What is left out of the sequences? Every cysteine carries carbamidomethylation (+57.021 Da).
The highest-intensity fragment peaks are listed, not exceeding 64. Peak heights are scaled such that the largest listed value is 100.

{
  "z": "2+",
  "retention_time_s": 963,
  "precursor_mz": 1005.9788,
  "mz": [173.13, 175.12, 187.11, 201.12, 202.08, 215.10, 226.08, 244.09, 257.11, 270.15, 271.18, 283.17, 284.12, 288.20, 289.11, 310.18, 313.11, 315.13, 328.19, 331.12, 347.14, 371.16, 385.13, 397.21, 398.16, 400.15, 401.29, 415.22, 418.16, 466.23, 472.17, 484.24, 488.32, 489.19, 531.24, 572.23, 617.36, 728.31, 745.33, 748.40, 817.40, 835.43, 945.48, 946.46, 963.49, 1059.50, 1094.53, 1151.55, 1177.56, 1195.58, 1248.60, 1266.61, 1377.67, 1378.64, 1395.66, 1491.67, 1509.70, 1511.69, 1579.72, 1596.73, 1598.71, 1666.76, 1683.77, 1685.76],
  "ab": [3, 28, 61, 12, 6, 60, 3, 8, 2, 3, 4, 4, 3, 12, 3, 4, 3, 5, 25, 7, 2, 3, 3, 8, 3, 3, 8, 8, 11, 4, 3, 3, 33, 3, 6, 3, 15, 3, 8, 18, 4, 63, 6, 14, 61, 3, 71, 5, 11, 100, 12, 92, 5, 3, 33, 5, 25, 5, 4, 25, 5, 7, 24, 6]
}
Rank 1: DVLSSNEATMQSMESLLR
Conf.: 99%
PTMs: none; Chemical formula: C81H139N23O32S2; Theoretical neutral mass: 2009.9398 Da; Matched intensity: 91%; Bonds covered: 16 of 17; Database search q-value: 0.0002; Order not fixed by the main ion series: D1-V2
Fragment assignments:
  173.13 int. LS-CO
  175.12 y1
  187.11 a2
  201.12 int. LS
  202.08 int. SN
  215.10 b2
  226.08 int. NE-H2O
  244.09 int. NE
  271.18 y2-NH3
  288.20 y2
  289.11 int. SSN
  310.18 b3-H2O
  313.11 int. SNE-H2O
  315.13 int. NEA
  328.19 b3
  331.12 int. SNE
  347.14 int. MQS
  397.21 b4-H2O
  401.29 y3
  415.22 b4
  418.16 int. SSNE
  484.24 b5-H2O
  488.32 y4
  617.36 y5
  728.31 b7-NH3
  745.33 b7
  748.40 y6
  835.43 y7
  945.48 y8-H2O
  946.46 y8-NH3
  963.49 y8
  1094.53 y9
  1177.56 y10-H2O
  1195.58 y10
  1248.60 y11-H2O
  1266.61 y11
  1395.66 y12
  1509.70 y13
  1579.72 y14-NH3
  1596.73 y14
  1683.77 y15

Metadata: Cleaved with trypsin. What were the spectra measured on? Orbitrap Fusion Lumos.